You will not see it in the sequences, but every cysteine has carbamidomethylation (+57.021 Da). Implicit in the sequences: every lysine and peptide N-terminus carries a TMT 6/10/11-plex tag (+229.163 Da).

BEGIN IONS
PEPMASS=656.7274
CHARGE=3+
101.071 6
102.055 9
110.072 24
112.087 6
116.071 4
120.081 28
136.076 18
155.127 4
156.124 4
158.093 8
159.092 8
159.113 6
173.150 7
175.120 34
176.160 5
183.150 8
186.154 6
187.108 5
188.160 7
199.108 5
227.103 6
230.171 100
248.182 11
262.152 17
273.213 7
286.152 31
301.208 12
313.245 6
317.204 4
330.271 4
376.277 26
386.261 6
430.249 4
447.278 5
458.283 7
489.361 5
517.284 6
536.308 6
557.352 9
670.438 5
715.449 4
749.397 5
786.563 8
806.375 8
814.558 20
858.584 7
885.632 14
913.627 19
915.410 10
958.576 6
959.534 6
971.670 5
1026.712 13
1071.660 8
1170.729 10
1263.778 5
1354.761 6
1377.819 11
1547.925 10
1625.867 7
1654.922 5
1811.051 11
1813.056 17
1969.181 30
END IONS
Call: SALKLYENLGFVR - confident
Modified residues: only the fixed ones; Molecular formula: C86[13C]8H152N20[15N]2O23; Error: -0.3 ppm; Backbone bonds with an ion: 7 of 12; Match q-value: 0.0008; Protein: N-alpha-acetyltransferase 30 (NAA30, Q147X3); Protein's organism: Homo sapiens; Measured neutral mass: 1967.160 Da; Residues the ladder does not order: A2-K4, Y6-E7, L9-G10, F11-V12
Peak labels:
102.055	Imm-E
112.087	Imm-R-NH3
120.081	Imm-F
136.076	Imm-Y
158.093	y(1)-NH3+
175.120	y(1)+
230.171	tag ion
317.204	b(1)+
858.584	b(4)+
971.670	b(5)+
1263.778	b(7)+
1377.819	b(8)+
1547.925	b(10)+

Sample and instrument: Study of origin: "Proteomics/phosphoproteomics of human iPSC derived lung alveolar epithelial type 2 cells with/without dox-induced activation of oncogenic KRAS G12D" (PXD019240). Origin (species): Homo sapiens. Experimental condition: strain: iPSC line with NKX2-1 GFP and SFTPC tdTomato reporters; material: iPSC-derived alveolar epithelial type 2 cells; genotype: doxycycline-inducible KRAS G12D in AAVS1; extract: whole proteome; tmt mix: doxycycline vs vehicle. Digest: trypsin. What were the spectra measured on? Q Exactive HF-X. Fragment m/z values are singly charged equivalents where a charge could be assigned, and as recorded otherwise.